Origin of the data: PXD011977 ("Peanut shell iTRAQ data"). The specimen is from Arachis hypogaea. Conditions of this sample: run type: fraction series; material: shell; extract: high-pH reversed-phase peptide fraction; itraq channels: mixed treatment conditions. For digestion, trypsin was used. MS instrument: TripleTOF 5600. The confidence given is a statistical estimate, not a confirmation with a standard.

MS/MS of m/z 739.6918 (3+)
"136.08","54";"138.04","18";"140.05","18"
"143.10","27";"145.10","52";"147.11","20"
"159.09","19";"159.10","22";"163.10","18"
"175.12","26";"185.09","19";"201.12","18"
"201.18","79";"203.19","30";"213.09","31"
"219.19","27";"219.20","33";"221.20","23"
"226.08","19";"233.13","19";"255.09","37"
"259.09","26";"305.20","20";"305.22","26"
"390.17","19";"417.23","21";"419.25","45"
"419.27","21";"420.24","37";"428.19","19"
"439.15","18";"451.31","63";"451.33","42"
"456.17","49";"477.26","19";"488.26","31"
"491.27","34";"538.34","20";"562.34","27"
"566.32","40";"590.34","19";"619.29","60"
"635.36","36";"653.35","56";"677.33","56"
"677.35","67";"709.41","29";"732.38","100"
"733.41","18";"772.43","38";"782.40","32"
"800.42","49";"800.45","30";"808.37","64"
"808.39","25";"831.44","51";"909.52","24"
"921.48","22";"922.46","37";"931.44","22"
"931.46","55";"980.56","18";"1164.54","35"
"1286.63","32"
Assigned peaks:
y1	175.12
y3	417.23
b1	419.25
int(PDNE)	456.17
y4	488.26
a2	538.34
b2	566.32
y5	619.29
b3	653.35
y6	732.38
a4	772.43
b4-H2O	782.40
b4	800.42
y7	831.44
b5	931.46
y11	1286.63
Putative IDs:
- (itraq8)-NFSFMPDNEVIMAQNR | confident, 99%
Modified residues: an iTRAQ 8-plex tag on the N-terminus
Formula: C89[13C]7H149N26[15N]O29S2
Precursor error: -5.7 ppm
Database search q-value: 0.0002
Neutral mass: 2216.054 Da
Order not fixed by the main ion series: P6-E9, Q14-N15
Probably mixed in: (itraq8)-DAADMLNEAASLEEK(itraq8)/3 at m/z 739.04, with b2 491.27, b5 808.37, y5 909.52, y6 980.56, b8 1164.54